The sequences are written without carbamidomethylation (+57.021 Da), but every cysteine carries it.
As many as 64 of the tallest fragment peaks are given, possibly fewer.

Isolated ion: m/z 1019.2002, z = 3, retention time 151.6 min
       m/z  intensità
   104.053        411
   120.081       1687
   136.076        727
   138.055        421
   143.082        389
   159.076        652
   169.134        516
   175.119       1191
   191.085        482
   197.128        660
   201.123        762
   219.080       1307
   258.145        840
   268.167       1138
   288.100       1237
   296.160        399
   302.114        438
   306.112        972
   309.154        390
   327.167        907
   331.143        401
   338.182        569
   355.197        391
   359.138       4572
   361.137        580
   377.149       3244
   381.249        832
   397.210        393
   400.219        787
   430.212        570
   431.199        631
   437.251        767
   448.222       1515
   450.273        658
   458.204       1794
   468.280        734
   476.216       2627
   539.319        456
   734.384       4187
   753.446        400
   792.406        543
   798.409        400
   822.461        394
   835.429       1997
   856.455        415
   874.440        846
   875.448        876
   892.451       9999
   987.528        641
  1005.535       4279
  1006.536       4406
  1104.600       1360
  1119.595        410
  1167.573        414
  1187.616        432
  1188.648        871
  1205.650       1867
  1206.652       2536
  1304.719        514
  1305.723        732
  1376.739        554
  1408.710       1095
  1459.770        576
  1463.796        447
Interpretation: SMSAVPVALSLTASFMSAVTVLGTPAEVYR [99%]
Calculated monoisotopic mass: 3054.5770 Da
Explained intensity: 84%
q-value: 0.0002
Protein match: Sodium-coupled monocarboxylate transporter 1 (Slc5a8, Q8BYF6)
Position in protein: 51-80
Organism: Mus musculus
Measured neutral mass: 3054.579 Da
Residues whose order the peaks leave open: S1-M2, P6-L9, S10-A18, P25-E27
Marked peaks: 104.053 is immonium M, 120.081 is immonium F, 136.076 is immonium Y, 159.076 is int. SA, 169.134 is int. VP-CO, 175.119 is y1+, 191.085 is a2+, 197.128 is int. VP, 201.123 is int. LS, 219.080 is b2+, 258.145 is int. SAV, 268.167 is int. AVP, 288.100 is b3-H2O+, 306.112 is b3+, 327.167 is int. GTPA, 338.182 is y2+, 355.197 is int. SAVP, 359.138 is b4-H2O+, 377.149 is b4+, 381.249 is int. PVAL, 397.210 is int. PAEV, 437.251 is y3+, 448.222 is a5+, 458.204 is b5-H2O+, 468.280 is int. PVALS, 476.216 is b5+, 734.384 is y6+, 835.429 is y7+, 856.455 is b9+, 874.440 is y8-H2O+, 875.448 is y8-H2O+ isotope, 892.451 is y8+, 987.528 is y9-H2O+, 1005.535 is y9+, 1006.536 is y9+ isotope, 1104.600 is y10+, 1205.650 is y11+, 1206.652 is y11+ isotope, 1304.719 is y12+, 1305.723 is y12+ isotope

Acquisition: The sample is from Mus musculus. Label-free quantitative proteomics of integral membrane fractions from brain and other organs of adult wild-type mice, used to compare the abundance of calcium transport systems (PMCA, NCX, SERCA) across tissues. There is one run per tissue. Recorded for this sample: genotype: wild type; material: kidney; extract: integral membrane fraction (carbonate-extracted); time: adult. For digestion, trypsin was used.